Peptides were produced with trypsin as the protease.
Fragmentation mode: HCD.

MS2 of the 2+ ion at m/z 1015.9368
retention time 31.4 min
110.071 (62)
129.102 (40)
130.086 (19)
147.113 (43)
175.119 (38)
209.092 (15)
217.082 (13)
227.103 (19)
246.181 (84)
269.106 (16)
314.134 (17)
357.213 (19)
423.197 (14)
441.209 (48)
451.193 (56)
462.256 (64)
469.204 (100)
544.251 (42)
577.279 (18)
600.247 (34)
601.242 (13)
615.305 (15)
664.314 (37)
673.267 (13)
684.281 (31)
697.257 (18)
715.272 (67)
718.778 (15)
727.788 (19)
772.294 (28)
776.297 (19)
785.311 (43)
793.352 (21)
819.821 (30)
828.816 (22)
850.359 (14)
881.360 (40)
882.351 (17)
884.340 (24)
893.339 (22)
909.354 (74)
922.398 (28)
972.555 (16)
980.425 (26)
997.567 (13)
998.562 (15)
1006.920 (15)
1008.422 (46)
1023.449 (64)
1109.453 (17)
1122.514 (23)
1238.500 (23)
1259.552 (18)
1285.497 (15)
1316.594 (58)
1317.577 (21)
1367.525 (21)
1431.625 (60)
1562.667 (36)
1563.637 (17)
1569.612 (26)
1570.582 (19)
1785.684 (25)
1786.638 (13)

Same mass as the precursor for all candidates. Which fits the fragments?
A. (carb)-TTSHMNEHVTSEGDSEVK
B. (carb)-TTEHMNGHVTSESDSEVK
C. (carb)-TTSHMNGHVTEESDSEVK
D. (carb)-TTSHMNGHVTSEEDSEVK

(carb)-TTSHMNGHVTEESDSEVK, choice C.

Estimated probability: 0.99
Fragment annotation: immonium H = 110.071, y1-18 = 129.102, y1-17 = 130.086, y1 = 147.113, internal ES = 217.082, y2 = 246.181, internal HM = 269.106, y3-18 = 357.213, y4 = 462.256, y5 = 577.279, b5 = 601.242, y6 = 664.314, b12^2+ = 684.281, b6-18 = 697.257, b6 = 715.272, b13-18^2+ = 718.778, b13^2+ = 727.788, b7 = 772.294, b14-18^2+ = 776.297, b14^2+ = 785.311, y7 = 793.352, b15-18^2+ = 819.821, b15^2+ = 828.816, a8 = 881.360, b16-18^2+ = 884.340, b16^2+ = 893.339, b8 = 909.354, y8 = 922.398, a9 = 980.425, precursor-18^2+ = 1006.920, b9 = 1008.422, y9 = 1023.449, b10 = 1109.453, y10 = 1122.514, b11 = 1238.500, y11 = 1259.552, y12 = 1316.594, b14 = 1569.612, b16 = 1785.684